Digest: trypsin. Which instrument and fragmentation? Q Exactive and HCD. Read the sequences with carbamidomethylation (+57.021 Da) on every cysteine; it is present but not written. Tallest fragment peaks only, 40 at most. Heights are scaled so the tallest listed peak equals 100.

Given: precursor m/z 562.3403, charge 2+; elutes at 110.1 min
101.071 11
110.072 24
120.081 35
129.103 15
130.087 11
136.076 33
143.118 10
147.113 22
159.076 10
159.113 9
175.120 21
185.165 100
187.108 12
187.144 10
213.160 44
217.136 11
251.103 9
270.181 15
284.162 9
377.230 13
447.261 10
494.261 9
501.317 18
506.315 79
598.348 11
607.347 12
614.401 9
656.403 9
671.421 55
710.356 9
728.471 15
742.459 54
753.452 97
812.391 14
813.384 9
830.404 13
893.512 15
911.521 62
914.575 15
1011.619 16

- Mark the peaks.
  147.113 = y(1) +K; 656.403 = y(6); 753.452 = y(7) +P; 377.230 = y(7)^2; 911.521 = y(9) +GT; 213.160 = b(2) +LV; 270.181 = b(3) +G; 129.103 = y(1)-18; 130.087 = y(1)-17; 893.512 = y(9)-18; 447.261 = y(9)-18^2; 185.165 = a(2); 159.076 = int(GT); 494.261 = int(PGPEL); 607.347 = int(PGPELL)

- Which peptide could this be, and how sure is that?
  {"LVGTPGPELLK": "almost certain"}

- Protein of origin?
  mitogen-activated protein kinase (MAPK14, A0A1D5PIQ5, Gallus gallus), residues 238 to 248.

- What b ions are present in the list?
  b2 and b3.

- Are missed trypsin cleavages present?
  No site was missed.